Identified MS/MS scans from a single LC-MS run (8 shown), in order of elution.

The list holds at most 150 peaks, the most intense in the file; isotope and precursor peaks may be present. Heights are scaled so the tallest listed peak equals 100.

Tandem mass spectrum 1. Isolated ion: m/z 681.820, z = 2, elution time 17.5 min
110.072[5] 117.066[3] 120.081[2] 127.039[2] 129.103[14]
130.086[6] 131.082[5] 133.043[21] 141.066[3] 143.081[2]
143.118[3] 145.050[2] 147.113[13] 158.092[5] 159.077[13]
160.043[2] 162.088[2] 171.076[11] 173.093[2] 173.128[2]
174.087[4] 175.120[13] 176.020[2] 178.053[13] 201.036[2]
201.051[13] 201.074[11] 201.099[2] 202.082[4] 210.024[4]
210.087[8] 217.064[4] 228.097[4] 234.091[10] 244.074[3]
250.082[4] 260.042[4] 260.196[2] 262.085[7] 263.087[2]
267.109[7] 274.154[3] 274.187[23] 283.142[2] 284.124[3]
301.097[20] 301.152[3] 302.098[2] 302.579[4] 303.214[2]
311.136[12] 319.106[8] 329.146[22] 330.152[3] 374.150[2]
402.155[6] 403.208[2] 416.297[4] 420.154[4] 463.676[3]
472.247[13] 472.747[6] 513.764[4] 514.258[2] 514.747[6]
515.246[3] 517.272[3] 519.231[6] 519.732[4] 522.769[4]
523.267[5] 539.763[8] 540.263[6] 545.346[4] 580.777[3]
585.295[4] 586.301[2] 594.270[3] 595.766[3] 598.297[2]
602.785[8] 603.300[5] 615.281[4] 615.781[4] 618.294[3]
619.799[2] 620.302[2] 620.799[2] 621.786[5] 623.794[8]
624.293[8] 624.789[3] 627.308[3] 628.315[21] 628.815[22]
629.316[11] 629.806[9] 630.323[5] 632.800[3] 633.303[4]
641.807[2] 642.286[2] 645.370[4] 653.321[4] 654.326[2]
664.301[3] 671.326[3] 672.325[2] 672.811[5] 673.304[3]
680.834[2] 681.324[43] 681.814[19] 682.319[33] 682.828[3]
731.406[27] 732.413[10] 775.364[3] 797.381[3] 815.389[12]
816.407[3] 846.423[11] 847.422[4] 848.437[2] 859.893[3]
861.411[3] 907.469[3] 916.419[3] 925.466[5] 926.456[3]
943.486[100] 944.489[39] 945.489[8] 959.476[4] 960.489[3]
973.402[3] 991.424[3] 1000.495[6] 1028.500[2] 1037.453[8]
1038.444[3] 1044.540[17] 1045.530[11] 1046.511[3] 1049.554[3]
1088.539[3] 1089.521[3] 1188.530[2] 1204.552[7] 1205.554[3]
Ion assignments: y1-H2O (129.103), y1-NH3 (130.086), a2 (131.082), imm. C(cam) (133.043), b2-H2O (141.066), y1 (147.113), b2 (159.077), b3-H2O (301.097), int DGE (302.098), y2 (303.214), b3 (319.106), y3 (416.297), b4 (420.154), y8 2+ (472.247), y8 2+ M+1 (472.747), y9-H2O 2+ (513.764), y9-NH3 2+ (514.258), y9 2+ (522.769), y9 2+ M+1 (523.267), y4 (545.346), y10-NH3 2+ (594.270), y10 2+ (602.785), y11 2+ (653.321), precursor-H2O 2+ (672.811), precursor-NH3 2+ (673.304), y6 (731.406), y6 M+1 (732.413), y7 (846.423), y7 M+1 (847.422), y8-H2O (925.466), y8-NH3 (926.456), y8 (943.486), y8 M+1 (944.489), y8 M+2 (945.489), y9 (1044.540), y10 (1204.552), y10 M+1 (1205.554)
Ranked matches:
1) GTC(cam)TPDGEELRK	99%
Chemical formula: C54H91N17O22S
Bonds covered: 10 of 11

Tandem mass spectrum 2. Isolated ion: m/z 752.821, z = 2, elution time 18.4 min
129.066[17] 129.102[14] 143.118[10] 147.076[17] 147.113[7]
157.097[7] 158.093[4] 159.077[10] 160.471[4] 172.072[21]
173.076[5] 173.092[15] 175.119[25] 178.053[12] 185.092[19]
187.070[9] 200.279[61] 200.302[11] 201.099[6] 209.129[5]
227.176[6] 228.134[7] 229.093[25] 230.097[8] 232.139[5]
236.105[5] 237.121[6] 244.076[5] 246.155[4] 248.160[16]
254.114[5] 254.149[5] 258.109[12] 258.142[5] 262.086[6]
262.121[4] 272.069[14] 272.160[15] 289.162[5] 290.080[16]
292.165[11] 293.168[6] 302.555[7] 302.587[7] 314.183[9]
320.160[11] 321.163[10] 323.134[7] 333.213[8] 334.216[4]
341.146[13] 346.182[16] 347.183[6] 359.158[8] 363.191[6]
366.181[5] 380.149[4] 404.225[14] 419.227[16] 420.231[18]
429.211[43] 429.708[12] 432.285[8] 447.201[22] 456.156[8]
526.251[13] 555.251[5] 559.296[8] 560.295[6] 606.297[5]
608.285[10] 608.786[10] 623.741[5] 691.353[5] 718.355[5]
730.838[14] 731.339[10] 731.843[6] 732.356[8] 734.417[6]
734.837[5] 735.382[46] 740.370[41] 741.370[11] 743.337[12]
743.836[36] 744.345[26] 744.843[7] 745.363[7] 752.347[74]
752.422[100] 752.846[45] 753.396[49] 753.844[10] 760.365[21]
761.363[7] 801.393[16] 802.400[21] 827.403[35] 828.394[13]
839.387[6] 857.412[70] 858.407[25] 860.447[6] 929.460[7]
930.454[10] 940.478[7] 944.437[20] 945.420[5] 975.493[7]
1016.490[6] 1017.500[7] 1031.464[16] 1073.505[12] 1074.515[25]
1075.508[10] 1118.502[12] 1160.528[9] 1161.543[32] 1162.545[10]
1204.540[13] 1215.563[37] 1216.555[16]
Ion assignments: y1-NH3 (158.093), y1 (175.119), a2 (262.086), b2-H2O (272.069), b2 (290.080), int PSSS (359.158), y4 (404.225), y9 2+ (429.211), b4-H2O (456.156), y13 2+ (608.285), y13 2+ M+1 (608.786), y8-NH3 (743.337), y8 (760.365), y8 M+1 (761.363), y9 (857.412), y10 (944.437), y11 (1031.464), y12 (1118.502), y13 (1215.563)
Ranked matches:
1) EC(cam)PSSSPPGSDAGTR	99%
Chemical formula: C58H93N19O26S
Bonds covered: 8 of 14

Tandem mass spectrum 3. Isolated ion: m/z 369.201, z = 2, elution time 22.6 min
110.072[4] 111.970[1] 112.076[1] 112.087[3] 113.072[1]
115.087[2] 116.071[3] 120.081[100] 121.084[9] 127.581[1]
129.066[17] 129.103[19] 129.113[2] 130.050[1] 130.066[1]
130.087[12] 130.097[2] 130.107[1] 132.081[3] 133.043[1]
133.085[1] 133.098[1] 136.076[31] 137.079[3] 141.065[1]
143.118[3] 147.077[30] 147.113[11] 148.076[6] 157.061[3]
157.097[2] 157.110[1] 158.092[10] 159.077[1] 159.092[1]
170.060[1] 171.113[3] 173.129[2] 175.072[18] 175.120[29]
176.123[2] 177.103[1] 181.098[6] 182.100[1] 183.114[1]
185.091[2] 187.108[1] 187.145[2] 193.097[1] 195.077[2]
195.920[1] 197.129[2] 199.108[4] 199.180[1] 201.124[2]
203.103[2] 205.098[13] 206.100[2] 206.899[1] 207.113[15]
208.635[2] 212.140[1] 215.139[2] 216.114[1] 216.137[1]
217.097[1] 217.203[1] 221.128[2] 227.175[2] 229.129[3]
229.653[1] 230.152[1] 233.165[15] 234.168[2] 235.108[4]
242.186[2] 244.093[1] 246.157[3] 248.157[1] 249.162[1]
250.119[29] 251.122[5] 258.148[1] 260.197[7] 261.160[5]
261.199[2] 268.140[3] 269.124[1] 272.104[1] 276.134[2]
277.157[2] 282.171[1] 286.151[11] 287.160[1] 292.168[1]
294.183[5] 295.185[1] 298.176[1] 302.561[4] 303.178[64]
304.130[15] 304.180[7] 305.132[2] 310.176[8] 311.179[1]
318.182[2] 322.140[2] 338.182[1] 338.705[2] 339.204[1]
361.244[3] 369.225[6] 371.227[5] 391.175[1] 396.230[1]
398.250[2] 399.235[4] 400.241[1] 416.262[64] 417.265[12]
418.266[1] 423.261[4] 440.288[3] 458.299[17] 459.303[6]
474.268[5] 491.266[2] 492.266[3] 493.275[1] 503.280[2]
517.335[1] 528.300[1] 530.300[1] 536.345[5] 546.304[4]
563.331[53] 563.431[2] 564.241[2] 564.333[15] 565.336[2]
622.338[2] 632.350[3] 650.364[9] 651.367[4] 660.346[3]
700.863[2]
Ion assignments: imm. R-NH3 (112.087), imm. F (120.081), imm. F M+1 (121.084), int GA (129.066), imm. R (129.113), int LG-CO (143.118), a2 (147.077), b2-H2O (157.061), y1-H2O (157.110), y1-NH3 (158.092), int LG (171.113), b2 (175.072), y1 (175.120), y1 M+1 (176.123), int SF-CO (207.113), y4 2+ (208.635), int SF-H2O (217.097), y2-NH3 (229.129), int FL-CO (233.165), int FL-CO M+1 (234.168), int SF (235.108), y2 (246.157), int FL (261.160), y5 2+ (282.171), y3-NH3 (286.151), y3 (303.178), b3-H2O (304.130), y3 M+1 (304.180), b3-H2O M+1 (305.132), int FLG (318.182), b3 (322.140), y4-H2O (398.250), y4-NH3 (399.235), y4-NH3 M+1 (400.241), y4 (416.262), y4 M+1 (417.265), y4 M+2 (418.266), y5-NH3 (546.304), y5 (563.331), y5 M+1 (564.333), y5 M+2 (565.336), y6-H2O (632.350), y6 (650.364), y6 M+1 (651.367)
Ranked matches:
1) SSFLGAR	99%
Chemical formula: C32H52N10O10
Bonds covered: 6 of 6

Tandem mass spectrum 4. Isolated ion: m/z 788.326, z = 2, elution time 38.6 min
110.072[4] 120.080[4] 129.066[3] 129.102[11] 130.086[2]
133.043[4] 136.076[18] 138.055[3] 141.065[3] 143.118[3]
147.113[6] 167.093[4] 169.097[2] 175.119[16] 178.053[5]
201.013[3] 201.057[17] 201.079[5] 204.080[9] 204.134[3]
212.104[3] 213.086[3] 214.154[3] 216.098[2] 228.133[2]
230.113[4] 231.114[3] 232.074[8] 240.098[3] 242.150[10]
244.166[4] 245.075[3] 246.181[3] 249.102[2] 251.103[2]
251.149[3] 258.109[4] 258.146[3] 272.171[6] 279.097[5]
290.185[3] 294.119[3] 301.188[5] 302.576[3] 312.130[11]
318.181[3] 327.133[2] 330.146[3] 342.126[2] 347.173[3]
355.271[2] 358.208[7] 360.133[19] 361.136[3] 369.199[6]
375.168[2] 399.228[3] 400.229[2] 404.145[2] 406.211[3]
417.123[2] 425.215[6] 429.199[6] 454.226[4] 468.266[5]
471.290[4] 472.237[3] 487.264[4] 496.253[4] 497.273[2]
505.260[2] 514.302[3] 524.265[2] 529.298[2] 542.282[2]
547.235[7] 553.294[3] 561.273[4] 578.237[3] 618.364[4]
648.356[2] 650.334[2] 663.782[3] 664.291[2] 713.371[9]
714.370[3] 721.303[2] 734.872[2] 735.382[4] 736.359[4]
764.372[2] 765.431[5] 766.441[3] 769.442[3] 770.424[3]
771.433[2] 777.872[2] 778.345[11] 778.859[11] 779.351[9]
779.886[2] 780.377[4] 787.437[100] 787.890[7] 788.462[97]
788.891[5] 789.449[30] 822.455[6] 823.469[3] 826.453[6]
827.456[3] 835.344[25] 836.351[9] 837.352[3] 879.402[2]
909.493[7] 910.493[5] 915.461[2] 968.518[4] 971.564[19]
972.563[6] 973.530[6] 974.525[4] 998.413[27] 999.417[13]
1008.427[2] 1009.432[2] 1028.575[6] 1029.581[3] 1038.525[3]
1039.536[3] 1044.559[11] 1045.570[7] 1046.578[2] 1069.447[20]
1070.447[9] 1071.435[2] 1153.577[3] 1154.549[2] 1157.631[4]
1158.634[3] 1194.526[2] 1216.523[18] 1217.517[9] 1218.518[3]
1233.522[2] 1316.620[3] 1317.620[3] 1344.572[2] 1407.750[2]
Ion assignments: imm. F (120.080), a1 (133.043), imm. Y (136.076), y1 (175.119), a2 (204.080), int GGT (216.098), b2 (232.074), b3-H2O (342.126), int AQF (347.173), b3 (360.133), b3 M+1 (361.136), y6 (561.273), b5 (578.237), y13-H2O 2+ (663.782), y7 (721.303), y9 (835.344), y9 M+1 (836.351), y9 M+2 (837.352), y10 (998.413), y10 M+1 (999.417), y11 (1069.447), y11 M+1 (1070.447), y12 (1216.523), y12 M+1 (1217.517), y12 M+2 (1218.518), y13 (1344.572)
Ranked matches:
1) C(cam)AQFAYGGC(cam)GGTGNR	99%
Chemical formula: C63H94N22O22S2
Bonds covered: 8 of 14

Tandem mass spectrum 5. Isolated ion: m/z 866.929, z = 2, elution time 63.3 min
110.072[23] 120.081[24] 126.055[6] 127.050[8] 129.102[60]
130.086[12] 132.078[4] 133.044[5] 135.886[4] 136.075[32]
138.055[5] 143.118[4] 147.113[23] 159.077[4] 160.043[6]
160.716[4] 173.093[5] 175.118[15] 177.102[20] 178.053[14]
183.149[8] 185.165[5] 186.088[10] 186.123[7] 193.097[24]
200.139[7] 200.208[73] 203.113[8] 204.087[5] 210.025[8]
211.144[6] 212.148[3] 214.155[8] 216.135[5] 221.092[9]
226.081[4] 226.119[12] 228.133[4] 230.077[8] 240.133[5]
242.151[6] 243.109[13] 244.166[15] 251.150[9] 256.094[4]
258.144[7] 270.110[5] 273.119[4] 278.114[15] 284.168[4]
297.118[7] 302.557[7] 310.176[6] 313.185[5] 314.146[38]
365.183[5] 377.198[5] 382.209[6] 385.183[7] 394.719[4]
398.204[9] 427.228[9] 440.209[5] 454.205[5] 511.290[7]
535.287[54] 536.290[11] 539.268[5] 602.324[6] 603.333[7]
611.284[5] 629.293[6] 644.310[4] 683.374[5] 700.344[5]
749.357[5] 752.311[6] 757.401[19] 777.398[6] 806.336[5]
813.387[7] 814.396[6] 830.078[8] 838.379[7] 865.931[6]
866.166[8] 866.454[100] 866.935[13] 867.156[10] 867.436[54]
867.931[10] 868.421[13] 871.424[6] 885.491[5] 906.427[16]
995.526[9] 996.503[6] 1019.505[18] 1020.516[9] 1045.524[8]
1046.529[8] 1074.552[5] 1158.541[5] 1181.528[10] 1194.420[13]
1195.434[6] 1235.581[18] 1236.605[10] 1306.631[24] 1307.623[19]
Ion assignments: y1-H2O (129.102), y1-NH3 (130.086), imm. Y (136.075), y1 (147.113), b2 (186.088), b3-NH3 (297.118), y2 (310.176), int QIA (313.185), b3 (314.146), b4 (427.228), y4 (535.287), y4 M+1 (536.290), y6 (777.398), y7 (906.427), y8 (1019.505), y8 M+1 (1020.516), b11-NH3 (1181.528), y10 (1235.581), y11 (1306.631), y11 M+1 (1307.623)
Ranked matches:
1) ANQIASEIENQPQYK	99%
Chemical formula: C74H117N21O27
Bonds covered: 10 of 14

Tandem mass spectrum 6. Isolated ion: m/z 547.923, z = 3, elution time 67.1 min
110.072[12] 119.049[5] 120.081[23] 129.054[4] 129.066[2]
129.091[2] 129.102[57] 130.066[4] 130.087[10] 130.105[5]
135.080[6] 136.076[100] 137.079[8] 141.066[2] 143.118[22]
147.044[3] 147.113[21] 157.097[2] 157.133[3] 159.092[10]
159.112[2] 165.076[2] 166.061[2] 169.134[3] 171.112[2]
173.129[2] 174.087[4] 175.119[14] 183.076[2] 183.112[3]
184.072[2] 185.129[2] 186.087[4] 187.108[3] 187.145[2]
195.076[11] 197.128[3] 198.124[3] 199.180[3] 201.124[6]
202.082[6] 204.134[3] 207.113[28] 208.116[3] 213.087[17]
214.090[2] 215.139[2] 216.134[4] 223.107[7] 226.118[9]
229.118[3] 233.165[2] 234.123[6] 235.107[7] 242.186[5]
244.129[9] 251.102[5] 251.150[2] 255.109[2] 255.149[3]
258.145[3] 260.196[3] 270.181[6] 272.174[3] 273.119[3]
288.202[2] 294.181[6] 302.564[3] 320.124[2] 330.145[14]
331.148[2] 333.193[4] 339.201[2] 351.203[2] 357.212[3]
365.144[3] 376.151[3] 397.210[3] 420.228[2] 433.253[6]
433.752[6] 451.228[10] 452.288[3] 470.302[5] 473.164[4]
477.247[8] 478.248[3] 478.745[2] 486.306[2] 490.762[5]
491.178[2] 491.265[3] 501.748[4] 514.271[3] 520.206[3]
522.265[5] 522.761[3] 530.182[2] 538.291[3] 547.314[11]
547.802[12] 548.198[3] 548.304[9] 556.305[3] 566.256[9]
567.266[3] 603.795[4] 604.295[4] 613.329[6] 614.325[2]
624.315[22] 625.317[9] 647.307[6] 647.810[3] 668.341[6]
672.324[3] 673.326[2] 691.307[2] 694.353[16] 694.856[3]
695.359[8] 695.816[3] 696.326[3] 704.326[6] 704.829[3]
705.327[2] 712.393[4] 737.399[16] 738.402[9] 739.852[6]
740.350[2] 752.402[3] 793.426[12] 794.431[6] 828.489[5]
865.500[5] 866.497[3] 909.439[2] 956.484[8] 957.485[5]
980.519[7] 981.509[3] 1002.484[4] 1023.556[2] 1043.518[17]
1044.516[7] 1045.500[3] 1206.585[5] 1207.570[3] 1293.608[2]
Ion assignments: imm. F (120.081), imm. Y (136.076), imm. Y M+1 (137.079), y1 (175.119), a2 (207.113), a2 M+1 (208.116), y3 2+ (226.118), b2 (235.107), int ANS-H2O (255.109), int ANS (273.119), int NSY (365.144), y6 2+ (397.210), y3 (451.228), y8 2+ (522.265), y4 (566.256), y9 2+ (603.795), y9 2+ M+1 (604.295), y10 2+ (647.307), y10 2+ M+1 (647.810), y5 (694.353), y5 M+1 (695.359), y11-NH3 2+ (695.816), y11 2+ (704.326), y11 2+ M+1 (704.829), y11 2+ M+2 (705.327), y12 2+ (739.852), y12 2+ M+1 (740.350), y6 (793.426), y6 M+1 (794.431), y7 (956.484), y7 M+1 (957.485), y8 (1043.518), y8 M+1 (1044.516), y9 (1206.585), y10 (1293.608)
Ranked matches:
1) YANSYSYVKDFER	99%
Chemical formula: C75H104N18O24
Bonds covered: 11 of 12

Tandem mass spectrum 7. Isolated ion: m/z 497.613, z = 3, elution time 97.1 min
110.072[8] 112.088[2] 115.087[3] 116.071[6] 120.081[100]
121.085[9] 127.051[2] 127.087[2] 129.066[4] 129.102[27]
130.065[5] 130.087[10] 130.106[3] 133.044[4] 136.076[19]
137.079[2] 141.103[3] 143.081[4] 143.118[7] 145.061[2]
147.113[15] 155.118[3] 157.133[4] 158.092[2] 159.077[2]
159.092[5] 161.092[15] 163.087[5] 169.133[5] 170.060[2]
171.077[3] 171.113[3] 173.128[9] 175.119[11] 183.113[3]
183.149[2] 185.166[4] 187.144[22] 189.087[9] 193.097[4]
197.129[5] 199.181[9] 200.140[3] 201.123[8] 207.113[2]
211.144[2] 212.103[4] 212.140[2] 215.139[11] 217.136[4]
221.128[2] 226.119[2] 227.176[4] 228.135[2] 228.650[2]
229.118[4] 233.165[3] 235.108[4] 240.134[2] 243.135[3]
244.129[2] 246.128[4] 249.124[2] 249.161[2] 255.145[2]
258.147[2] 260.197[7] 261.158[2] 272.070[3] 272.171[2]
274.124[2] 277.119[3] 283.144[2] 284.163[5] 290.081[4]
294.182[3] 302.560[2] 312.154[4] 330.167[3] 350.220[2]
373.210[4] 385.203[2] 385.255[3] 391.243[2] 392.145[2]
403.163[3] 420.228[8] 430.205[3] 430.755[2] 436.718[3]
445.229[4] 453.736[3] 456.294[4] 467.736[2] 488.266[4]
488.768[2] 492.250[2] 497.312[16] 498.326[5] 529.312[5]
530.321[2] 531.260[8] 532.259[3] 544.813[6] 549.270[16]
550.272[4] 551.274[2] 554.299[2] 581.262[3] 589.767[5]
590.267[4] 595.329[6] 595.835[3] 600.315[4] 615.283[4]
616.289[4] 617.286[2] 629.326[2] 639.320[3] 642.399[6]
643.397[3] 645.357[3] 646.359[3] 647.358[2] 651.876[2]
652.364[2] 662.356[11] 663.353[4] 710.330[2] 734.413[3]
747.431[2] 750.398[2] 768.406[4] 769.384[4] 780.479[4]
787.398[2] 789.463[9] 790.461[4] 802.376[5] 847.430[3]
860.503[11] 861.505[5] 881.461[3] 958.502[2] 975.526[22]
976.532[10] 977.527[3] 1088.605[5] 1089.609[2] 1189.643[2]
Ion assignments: imm. R-NH3 (112.088), imm. F (120.081), imm. F M+1 (121.085), y1-H2O (129.102), y1-NH3 (130.087), y1-H2O M+1 (130.106), y1 (147.113), a2 (161.092), b2-H2O (171.077), b2 (189.087), y2-H2O (258.147), b3-H2O (284.163), int TLD-H2O (312.154), int TLD (330.167), y3 (373.210), b4-H2O (385.203), y7 2+ (430.755), y8 2+ (488.266), y8 2+ M+1 (488.768), y4 (529.312), y9 2+ (544.813), y10 2+ (595.329), y10 2+ M+1 (595.835), y5 (642.399), y5 M+1 (643.397), y11 2+ (651.876), y6 (789.463), y6 M+1 (790.461), y7 (860.503), y7 M+1 (861.505), y8-NH3 (958.502), y8 (975.526), y8 M+1 (976.532), y8 M+2 (977.527), y9 (1088.605), y9 M+1 (1089.609), y10 (1189.643)
Ranked matches:
1) TSLTLDAFLRPEK	99%
Chemical formula: C67H111N17O21
Bonds covered: 10 of 12

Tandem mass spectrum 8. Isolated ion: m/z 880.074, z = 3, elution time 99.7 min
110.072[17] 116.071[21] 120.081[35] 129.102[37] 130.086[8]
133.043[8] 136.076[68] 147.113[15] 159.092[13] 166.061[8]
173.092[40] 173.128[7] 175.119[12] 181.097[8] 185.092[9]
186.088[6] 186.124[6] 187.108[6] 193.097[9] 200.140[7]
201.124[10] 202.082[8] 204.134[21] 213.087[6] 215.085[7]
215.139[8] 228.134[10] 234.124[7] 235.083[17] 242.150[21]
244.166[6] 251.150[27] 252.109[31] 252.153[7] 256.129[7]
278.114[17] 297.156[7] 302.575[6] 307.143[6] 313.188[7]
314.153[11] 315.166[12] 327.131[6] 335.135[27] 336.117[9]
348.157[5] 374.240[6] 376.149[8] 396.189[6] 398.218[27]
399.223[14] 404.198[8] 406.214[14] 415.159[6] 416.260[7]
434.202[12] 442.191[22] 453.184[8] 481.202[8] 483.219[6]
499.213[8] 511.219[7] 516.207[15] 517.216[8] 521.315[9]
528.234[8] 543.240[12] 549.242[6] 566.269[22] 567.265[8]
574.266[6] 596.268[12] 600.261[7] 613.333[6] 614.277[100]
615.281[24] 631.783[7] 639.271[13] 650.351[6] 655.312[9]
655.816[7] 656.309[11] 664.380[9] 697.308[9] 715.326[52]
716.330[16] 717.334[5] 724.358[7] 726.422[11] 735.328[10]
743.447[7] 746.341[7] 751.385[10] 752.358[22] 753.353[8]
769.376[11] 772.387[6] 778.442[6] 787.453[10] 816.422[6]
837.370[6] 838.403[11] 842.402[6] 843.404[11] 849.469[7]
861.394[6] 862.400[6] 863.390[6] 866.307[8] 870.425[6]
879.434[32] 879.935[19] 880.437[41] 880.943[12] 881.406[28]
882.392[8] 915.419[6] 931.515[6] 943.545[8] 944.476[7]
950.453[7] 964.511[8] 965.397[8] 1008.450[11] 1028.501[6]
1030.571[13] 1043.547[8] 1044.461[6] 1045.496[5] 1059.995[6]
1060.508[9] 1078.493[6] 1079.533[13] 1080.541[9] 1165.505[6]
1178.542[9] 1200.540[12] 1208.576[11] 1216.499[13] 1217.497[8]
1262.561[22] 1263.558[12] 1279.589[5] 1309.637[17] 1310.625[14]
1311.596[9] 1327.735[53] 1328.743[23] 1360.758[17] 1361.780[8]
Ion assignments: imm. H (110.072), imm. F (120.081), y1-H2O (129.102), y1-NH3 (130.086), imm. Y (136.076), y1 (147.113), imm. W (159.092), y2-H2O (186.124), y2-NH3 (187.108), y2 (204.134), int GLG (228.134), b2-NH3 (235.083), b2 (252.109), int SNI-H2O (297.156), int SNI (315.166), int YGD (336.117), y4 (374.240), b4 (453.184), y5 (521.315), b5-NH3 (549.242), b5 (566.269), y11-NH3 2+ (596.268), y6 (650.351), y12 2+ (655.312), y12 2+ M+1 (655.816), a6 (724.358), b6-NH3 (735.328), b6 (752.358), y14 2+ (769.376), y7 (778.442), y8 (849.469), b7-H2O (863.390), y16-H2O 2+ (870.425), y9 (964.511), b8 (1044.461), y10 (1079.533), y10 M+1 (1080.541), y11 (1208.576), b10 (1216.499), b10 M+1 (1217.497), y12 (1309.637), b11-H2O (1311.596)
Ranked matches:
1) NHSNIWEYGDITEDDAKEFGLGK	99%
Chemical formula: C116H168N30O41
Bonds covered: 18 of 22

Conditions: Organism of origin: Tenebrio molitor. Proteins were digested with trypsin. Spectra from Q Exactive HF, fragmentation method HCD.